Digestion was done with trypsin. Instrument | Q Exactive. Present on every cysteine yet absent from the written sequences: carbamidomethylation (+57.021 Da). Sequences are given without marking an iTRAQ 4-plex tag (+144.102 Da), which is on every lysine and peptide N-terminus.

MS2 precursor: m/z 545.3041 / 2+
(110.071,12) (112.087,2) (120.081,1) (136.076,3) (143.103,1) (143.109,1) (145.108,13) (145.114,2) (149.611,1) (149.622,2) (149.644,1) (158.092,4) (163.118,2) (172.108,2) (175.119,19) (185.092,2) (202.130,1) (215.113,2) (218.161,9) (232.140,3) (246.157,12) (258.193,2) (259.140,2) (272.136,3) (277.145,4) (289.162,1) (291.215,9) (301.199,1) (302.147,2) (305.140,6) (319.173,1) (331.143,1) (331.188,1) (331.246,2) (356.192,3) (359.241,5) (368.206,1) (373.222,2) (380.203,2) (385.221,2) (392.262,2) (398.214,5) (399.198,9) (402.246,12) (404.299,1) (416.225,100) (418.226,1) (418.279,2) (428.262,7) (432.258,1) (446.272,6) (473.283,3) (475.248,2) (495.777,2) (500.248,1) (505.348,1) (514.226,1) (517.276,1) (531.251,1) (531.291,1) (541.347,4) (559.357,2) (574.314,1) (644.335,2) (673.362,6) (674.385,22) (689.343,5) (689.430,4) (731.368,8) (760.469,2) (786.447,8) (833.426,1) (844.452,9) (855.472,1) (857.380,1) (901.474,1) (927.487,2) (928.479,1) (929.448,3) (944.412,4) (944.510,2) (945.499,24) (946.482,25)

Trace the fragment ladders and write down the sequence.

Precursor: m/z 545.3041; charge: 2+; neutral mass: 1088.594 Da.

y ions: C-terminus first, starting mass water plus a proton (19.018):
y1 175.119: +156.101 = R
y2 232.140: +57.021 = G
y3 319.173: +87.033 = S
y4 416.225: +97.052 = P
y5 531.251: +115.026 = D
y6 644.335: +113.084 = L/I
y7 731.368: +87.033 = S
y8 844.452: +113.084 = L/I
MH+ - last y ion: 245.15 = T with the terminal +144.10

Take a proton (1.007) as the start and read the b series from the N-terminus:
b1 246.157: +245.150 = T with the terminal +144.10
b2 359.241: +113.084 = L/I
b3 446.272: +87.031 = S
b4 559.357: +113.085 = L/I
b5 674.385: +115.028 = D

The peptide comes out as TLSLDPSGR, calculated mass 1088.595 Da. The masses do not tell L from I, so that choice is not read from the ladders.

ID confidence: confident, 99%
Fragment annotation:
175.119,y1
232.140,y2
319.173,y3
416.225,y4
531.251,y5
644.335,y6
731.368,y7
844.452,y8
246.157,b1
359.241,b2
446.272,b3
559.357,b4
674.385,b5
158.092,y1-NH3
215.113,y2-NH3
302.147,y3-NH3
398.214,y4-H2O
399.198,y4-NH3
514.226,y5-NH3
428.262,b3-H2O
541.347,b4-H2O
218.161,a1
331.246,a2
418.279,a3
185.092,internal-PS
112.087,imm(R-NH3)
145.108,whole tag